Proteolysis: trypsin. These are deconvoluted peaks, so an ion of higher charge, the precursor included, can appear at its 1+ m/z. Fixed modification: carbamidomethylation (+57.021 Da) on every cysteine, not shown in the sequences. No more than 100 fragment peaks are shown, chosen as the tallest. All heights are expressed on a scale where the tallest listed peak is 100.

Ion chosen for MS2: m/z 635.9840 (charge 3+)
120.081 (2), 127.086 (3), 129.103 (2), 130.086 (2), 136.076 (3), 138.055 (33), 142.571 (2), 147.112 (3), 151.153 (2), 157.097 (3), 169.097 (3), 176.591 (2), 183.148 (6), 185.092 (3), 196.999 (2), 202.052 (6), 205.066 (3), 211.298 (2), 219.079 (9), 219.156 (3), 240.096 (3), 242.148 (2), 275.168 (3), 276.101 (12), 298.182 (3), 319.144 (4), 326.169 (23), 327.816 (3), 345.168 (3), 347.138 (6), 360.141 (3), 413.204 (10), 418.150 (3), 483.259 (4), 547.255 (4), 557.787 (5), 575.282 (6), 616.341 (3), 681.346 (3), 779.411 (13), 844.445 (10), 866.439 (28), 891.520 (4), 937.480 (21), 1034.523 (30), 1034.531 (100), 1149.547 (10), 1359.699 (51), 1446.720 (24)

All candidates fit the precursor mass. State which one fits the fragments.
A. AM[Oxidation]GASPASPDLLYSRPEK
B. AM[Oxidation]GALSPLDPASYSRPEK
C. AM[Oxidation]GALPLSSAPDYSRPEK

It is B, AM[Oxidation]GALSPLDPASYSRPEK. Matches among the b and y ions: 7 for A, 15 for B and 10 for C.

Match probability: 99%
Peak annotations:
129.103  y1-H2O+
130.086  y1-NH3+
136.076  imm Y
147.112  y1+
157.097  internal SP-CO
169.097  internal PA
185.092  internal SP
205.066  internal M[Oxidation]G
219.079  b2+
242.148  internal GAL
276.101  b3+
319.144  a4+
326.169  internal PLD
347.138  b4+
413.204  internal SPLD
483.259  b6-CH4SO+
547.255  b6+
575.282  y10++
616.341  y5+
779.411  y6+
844.445  y16++
866.439  y7+
937.480  y8+
1034.523  y9+
1149.547  y10+
1359.699  y12+
1446.720  y13+